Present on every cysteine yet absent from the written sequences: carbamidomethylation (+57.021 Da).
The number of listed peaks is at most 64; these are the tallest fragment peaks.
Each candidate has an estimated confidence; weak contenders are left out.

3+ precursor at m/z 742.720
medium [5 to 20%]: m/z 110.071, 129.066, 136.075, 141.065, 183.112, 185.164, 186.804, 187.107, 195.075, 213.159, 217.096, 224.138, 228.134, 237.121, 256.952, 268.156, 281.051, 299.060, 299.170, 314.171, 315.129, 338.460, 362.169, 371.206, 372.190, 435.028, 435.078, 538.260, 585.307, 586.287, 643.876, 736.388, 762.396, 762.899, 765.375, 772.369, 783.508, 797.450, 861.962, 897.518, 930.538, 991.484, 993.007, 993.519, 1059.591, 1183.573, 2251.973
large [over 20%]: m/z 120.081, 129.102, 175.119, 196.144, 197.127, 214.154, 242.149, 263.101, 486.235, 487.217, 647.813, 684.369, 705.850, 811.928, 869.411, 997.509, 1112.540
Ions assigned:
120.08: immonium F
175.12: y1
185.16: internal-VI-CO
213.16: internal-VI
214.15: a2
224.14: b2-H2O
228.13: internal-VQ
242.15: b2
263.10: internal-FD
299.17: internal-VQA
314.17: internal-DVV
315.13: internal-QAD
362.17: internal-FDV
371.21: b3-H2O
372.19: b3-NH3
486.24: b4-H2O
487.22: b4-NH3
538.26: y4
585.31: b5-H2O
586.29: b5-NH3
684.37: b6-H2O
705.85: y12 2+
736.39: precursor-H2O 3+
762.40: y13 2+
762.90: y13 2+ isotope
772.37: y6
797.45: b7-H2O
811.93: y14 2+
869.41: y7
997.51: y8
1112.54: y9
1183.57: y10
Candidate: QLFDVVIVQADKPSFFTDR at M+1 (90%)
Monoisotopic mass: 2224.1528 Da
Intensity explained: 66%
Bond coverage: 11 of 18
Taxon: Homo sapiens
Neutral mass: 2225.138 Da (M+1 peak)

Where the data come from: Species sampled: Homo sapiens. Digestion: trypsin. The method of fragmentation was HCD.